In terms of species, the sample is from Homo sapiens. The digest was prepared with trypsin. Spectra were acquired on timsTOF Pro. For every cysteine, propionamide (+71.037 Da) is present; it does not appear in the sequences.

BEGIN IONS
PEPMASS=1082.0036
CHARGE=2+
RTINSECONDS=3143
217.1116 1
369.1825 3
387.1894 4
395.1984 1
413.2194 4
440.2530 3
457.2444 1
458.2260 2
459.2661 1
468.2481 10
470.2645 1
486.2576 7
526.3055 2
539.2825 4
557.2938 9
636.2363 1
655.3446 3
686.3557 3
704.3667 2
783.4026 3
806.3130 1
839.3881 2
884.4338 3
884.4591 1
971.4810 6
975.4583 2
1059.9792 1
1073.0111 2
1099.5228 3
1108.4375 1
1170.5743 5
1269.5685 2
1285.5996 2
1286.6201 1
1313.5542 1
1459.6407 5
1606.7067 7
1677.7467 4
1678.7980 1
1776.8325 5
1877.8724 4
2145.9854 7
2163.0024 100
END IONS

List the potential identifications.
DVATVAFCDAQSTQEIHEK
Probability correct: 99%

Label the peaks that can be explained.
mz,ion
413.2194,y3
526.3055,y4
655.3446,y5
783.4026,y6
884.4591,y7
971.4810,y8
1099.5228,y9
1170.5743,y10
1285.5996,y11
1459.6407,y12
1606.7067,y13
1677.7467,y14
839.3881,y14(2+)
1776.8325,y15
1877.8724,y16
387.1894,b4
486.2576,b5
557.2938,b6
704.3667,b7
395.1984,y3-H2O
369.1825,b4-H2O
468.2481,b5-H2O
539.2825,b6-H2O
686.3557,b7-H2O
1073.0111,precursor-H2O(2+)
2163.0024,precursor

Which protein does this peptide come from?
C-terminal-binding protein 1 (CTBP1, Q13363), residues 47 to 65.

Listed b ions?
b4, b5, b6 and b7.

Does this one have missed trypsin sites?
None.